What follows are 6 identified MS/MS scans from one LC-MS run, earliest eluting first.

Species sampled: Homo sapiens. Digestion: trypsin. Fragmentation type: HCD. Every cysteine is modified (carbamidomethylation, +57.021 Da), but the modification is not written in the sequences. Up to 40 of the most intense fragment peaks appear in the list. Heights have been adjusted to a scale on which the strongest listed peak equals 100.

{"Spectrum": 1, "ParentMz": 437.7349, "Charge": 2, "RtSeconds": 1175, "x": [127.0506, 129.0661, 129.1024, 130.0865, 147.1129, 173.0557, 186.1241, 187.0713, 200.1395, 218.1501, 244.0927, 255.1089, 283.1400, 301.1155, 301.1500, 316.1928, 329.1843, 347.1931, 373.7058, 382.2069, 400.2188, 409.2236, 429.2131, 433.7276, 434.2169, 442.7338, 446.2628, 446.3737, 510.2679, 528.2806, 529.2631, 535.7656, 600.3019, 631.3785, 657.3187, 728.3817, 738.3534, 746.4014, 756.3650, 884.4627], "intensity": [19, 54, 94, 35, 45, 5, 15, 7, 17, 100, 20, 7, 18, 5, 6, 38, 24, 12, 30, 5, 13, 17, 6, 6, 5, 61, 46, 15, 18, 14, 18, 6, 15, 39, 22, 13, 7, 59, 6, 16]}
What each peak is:
ion	m/z
y1 +K	147.1129
y2 +A	218.1501
y3 +E	347.1931
y4 +V	446.2628
y6 +GK	631.3785
y6²⁺	316.1928
y7 +D	746.4014
y7²⁺	373.7058
y8²⁺ +A	409.2236
b2 +GA	129.0661
b3 +D	244.0927
b4 +G	301.1155
b5 +K	429.2131
b6 +V	528.2806
b7 +E	657.3187
y1-H2O	129.1024
y1-NH3	130.0865
y2-H2O	200.1395
y3-H2O	329.1843
y8-H2O²⁺	400.2188
b6-H2O	510.2679
internal-DG	173.0557
internal-GK	186.1241
internal-AD	187.0713
internal-DGK	301.1500
Candidate: GADGKVEAK
Reliability: 99%
Competing matches: nothing close
Theoretical neutral mass: 873.4556 Da | Error: -0.4 ppm | Cleavages seen: 8 of 8

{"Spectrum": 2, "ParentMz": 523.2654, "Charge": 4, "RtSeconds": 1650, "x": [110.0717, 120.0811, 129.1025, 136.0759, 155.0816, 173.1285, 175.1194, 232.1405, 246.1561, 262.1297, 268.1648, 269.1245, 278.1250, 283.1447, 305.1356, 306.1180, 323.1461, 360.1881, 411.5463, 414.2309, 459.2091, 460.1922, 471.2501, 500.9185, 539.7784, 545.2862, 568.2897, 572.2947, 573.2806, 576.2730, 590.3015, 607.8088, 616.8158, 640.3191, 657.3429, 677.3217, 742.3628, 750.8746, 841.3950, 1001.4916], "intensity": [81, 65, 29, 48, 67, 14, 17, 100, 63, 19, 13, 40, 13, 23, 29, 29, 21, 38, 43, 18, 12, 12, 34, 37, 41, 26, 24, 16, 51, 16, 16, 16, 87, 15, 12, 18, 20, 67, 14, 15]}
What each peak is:
ion	m/z
y1 +R	175.1194
y2 +G	232.1405
y6	657.3429
y8²⁺ +GL	414.2309
y9²⁺ +N	471.2501
y10²⁺ +H	539.7784
y10³⁺	360.1881
y11²⁺ +G	568.2897
y12²⁺ +P	616.8158
y12³⁺	411.5463
y15²⁺ +PGN	750.8746
y15³⁺	500.9185
b3 +QGH	323.1461
b6 +PGI	590.3015
y6-NH3	640.3191
y12-H2O²⁺	607.8088
y15-NH3²⁺	742.3628
b3-H2O	305.1356
b3-NH3	306.1180
b5-H2O	459.2091
b5-NH3	460.1922
b6-H2O	572.2947
b6-NH3	573.2806
b9-NH3	841.3950
internal-PG	155.0816
internal-PGI	268.1648
internal-PGN	269.1245
imm. H	110.0717
Candidate: QGHPGIPGNPGHNGLPGRDGR
Reliability: 99%
Competing matches: nothing close
Theoretical neutral mass: 2089.0314 Da | Error: +0.5 ppm | Cleavages seen: 10 of 20

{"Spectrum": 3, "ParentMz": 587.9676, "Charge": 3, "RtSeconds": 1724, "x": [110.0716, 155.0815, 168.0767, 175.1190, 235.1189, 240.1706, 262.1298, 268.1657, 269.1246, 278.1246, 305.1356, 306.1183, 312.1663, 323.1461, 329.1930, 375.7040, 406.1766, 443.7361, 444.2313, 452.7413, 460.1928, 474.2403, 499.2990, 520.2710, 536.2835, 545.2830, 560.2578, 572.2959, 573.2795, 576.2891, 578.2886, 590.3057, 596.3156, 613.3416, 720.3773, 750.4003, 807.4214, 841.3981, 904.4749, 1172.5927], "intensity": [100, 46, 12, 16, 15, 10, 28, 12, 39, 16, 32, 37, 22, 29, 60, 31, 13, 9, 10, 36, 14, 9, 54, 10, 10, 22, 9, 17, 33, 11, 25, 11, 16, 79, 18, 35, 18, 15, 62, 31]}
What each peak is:
ion	m/z
y1 +R	175.1190
y3 +PG	329.1930
y5 +GL	499.2990
y6 +N	613.3416
y7 +H	750.4003
y7²⁺	375.7040
y8 +G	807.4214
y9 +P	904.4749
y9²⁺	452.7413
y12 +PGN	1172.5927
y15²⁺ +PGI	720.3773
y17³⁺ +GH	545.2830
b3 +QGH	323.1461
b6 +PGI	590.3057
y3-NH3	312.1663
y6-NH3	596.3156
y9-NH3²⁺	444.2313
y12-NH3²⁺	578.2886
b2-H2O	168.0767
b3-H2O	305.1356
b3-NH3	306.1183
b5-NH3	460.1928
b6-H2O	572.2959
b6-NH3	573.2795
b9-NH3	841.3981
internal-PG	155.0815
internal-HP	235.1189
internal-PGI	268.1657
internal-PGN	269.1246
internal-PGIPGN	536.2835
internal-PGNPGH	560.2578
internal-PGHNGL	576.2891
imm. H	110.0716
Candidate: QGHPGIPGNPGHNGLPGR
Reliability: 99%
Competing matches: nothing close
Theoretical neutral mass: 1760.8819 Da | Error: -0.5 ppm | Cleavages seen: 10 of 17

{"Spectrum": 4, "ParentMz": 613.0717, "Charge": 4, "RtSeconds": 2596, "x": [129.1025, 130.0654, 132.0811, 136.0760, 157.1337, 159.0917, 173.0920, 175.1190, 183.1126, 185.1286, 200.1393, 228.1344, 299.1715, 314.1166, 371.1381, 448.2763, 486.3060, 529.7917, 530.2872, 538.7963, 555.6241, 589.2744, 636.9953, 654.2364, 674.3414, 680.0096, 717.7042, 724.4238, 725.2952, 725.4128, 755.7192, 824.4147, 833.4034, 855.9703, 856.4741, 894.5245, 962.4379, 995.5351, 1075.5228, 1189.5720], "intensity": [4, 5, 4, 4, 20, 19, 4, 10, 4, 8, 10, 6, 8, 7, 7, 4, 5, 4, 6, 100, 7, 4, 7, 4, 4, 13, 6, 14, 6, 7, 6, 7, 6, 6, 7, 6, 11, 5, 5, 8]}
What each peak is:
ion	m/z
y1 +R	175.1190
y4 +PLT	486.3060
y9²⁺	538.7963
y14³⁺	555.6241
y16³⁺ +ML	636.9953
y17³⁺ +E	680.0096
y18³⁺ +I	717.7042
y19³⁺ +N	755.7192
b2 +AL	185.1286
b3 +N	299.1715
y9-H2O²⁺	529.7917
y9-NH3²⁺	530.2872
y14-NH3²⁺	824.4147
a2	157.1337
internal-LN-CO	200.1393
internal-LN	228.1344
internal-PGYRD	589.2744
imm. Y	136.0760
Candidate: ALNIEMLPGYRDPYSSRPLTR
Reliability: 90%
Competing matches: nothing close
Theoretical neutral mass: 2448.2584 Da | Error: -0.3 ppm | Cleavages seen: 8 of 20 | Protein's organism: Homo sapiens

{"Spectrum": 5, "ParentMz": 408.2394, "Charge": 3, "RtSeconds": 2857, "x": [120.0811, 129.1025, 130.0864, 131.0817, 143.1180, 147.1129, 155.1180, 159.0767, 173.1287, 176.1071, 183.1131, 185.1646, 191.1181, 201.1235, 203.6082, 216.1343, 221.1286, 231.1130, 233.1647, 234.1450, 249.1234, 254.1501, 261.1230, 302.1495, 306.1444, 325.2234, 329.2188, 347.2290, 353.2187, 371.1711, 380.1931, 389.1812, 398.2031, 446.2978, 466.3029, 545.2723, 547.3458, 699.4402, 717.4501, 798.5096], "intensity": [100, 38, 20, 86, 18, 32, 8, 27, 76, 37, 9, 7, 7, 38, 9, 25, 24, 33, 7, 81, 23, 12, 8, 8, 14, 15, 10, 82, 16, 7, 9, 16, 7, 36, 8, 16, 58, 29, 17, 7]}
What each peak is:
ion	m/z
y1 +K	147.1129
y2 +S	234.1450
y3 +L	347.2290
y4 +V	446.2978
y5 +T	547.3458
y7 +GL	717.4501
b2 +SA	159.0767
b3 +F	306.1444
y1-H2O	129.1025
y1-NH3	130.0864
y2-H2O	216.1343
y3-H2O	329.2188
y7-H2O	699.4402
y8-H2O	798.5096
b4-H2O	389.1812
b6-H2O	545.2723
a2	131.0817
internal-TV-CO	173.1287
internal-TV-H2O	183.1131
internal-TV	201.1235
internal-FT-CO	221.1286
internal-FT-H2O	231.1130
internal-FT	249.1234
imm. F	120.0811
Candidate: SAFTVGLTVLSK
Reliability: 99%
Competing matches: nothing close
Theoretical neutral mass: 1221.6969 Da | Error: -0.4 ppm | Cleavages seen: 8 of 11

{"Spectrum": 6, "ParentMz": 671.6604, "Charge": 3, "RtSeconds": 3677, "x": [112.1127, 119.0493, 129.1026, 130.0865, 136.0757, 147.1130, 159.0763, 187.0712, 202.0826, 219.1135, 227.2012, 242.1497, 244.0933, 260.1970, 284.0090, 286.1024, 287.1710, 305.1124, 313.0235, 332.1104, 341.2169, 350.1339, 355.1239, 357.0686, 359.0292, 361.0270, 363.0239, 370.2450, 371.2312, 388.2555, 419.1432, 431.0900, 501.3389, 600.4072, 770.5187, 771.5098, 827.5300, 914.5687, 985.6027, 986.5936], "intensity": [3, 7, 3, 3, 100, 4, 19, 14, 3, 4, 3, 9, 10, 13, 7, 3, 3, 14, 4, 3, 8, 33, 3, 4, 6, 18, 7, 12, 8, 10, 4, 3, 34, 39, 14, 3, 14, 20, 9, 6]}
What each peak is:
ion	m/z
y1 +K	147.1130
y2 +L	260.1970
y3 +Q	388.2555
y4 +L	501.3389
y5 +V	600.4072
y7 +GI	770.5187
y8 +G	827.5300
y9 +S	914.5687
y10 +A	985.6027
b2 +DA	187.0712
b3 +Y	350.1339
y1-H2O	129.1026
y1-NH3	130.0865
y3-H2O	370.2450
y3-NH3	371.2312
a2	159.0763
internal-SGG	202.0826
internal-LQ	242.1497
internal-DQ	244.0933
internal-SED	332.1104
internal-VLQ	341.2169
internal-SSED	419.1432
imm. Y	136.0757
Candidate: DAYMSSEDQASGGIVLQLK with an M+1 precursor
Reliability: 90%
Competing matches: nothing close
Theoretical neutral mass: 2010.9568 Da | Cleavages seen: 11 of 18 | Protein's organism: Homo sapiens